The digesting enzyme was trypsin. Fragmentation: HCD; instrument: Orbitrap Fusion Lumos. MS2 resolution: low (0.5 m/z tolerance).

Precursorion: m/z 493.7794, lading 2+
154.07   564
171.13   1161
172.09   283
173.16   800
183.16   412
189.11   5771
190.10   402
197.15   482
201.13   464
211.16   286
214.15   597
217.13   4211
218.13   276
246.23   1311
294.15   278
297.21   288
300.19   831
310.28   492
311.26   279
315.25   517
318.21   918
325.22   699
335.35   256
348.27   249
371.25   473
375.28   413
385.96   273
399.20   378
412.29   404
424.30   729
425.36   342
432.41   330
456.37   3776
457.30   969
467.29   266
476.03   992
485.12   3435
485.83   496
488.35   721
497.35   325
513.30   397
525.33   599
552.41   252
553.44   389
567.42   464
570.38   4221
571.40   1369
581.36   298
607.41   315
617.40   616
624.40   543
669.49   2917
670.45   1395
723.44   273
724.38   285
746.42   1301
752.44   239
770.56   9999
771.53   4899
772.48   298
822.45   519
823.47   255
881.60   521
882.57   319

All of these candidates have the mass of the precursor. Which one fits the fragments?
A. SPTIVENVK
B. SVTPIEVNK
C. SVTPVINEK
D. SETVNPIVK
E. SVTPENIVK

The peptide is SETVNPIVK (D). Matches (b and y ions) = 2 for A, 0 for B, 0 for C, 9 for D and 1 for E.

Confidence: 99%
What each peak is: 189.11 a2+; 217.13 b2+; 246.23 y2+; 300.19 b3-H2O+; 318.21 b3+; 399.20 b4-H2O+; 456.37 y4+; 457.30 y4+ iso1; 485.12 prec-H2O++; 513.30 b5-H2O+; 552.41 y5-H2O+; 553.44 y5-NH3+; 570.38 y5+; 571.40 y5+ iso1; 669.49 y6+; 670.45 y6+ iso1; 723.44 b7-H2O+; 724.38 b7-NH3+; 752.44 y7-H2O+; 770.56 y7+; 771.53 y7+ iso1; 822.45 b8-H2O+; 881.60 y8-H2O+